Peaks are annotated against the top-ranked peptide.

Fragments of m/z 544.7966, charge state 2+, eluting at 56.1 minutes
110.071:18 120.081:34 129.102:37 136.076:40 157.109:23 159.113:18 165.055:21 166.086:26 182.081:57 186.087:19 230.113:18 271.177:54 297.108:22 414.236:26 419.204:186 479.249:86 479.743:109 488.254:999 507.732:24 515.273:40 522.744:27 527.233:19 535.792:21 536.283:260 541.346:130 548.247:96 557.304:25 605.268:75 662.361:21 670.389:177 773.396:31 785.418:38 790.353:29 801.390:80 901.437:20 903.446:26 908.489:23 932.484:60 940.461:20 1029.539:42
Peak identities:
541.346,y5
271.177,y5++
670.389,y6
785.418,y7
932.484,y8
419.204,b3
548.247,b4
605.268,b5
801.390,b7
479.249,b8++
940.461,b8-NH3
773.396,a7
535.792,prec-H2O++
536.283,prec-NH3++
120.081,immonium F
Best match: RFDEGPVRL
ID confidence: 99%
Formula: C48H77N15O14
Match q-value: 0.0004
Source protein: Phosphatidylinositol N-acetylglucosaminyltransferase subunit Q (PIGQ, Q9BRB3)
Protein positions: 180-188
Species: Homo sapiens
Neutral mass: 1087.579 Da
Residues the ladder does not order: P6-V7

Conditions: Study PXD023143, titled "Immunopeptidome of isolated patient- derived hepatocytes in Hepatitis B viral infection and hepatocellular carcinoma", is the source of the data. Sample source (organism): Homo sapiens. A protease was not used on the sample before the peptides were measured. Instrument: Orbitrap Fusion Lumos (fragmentation by HCD).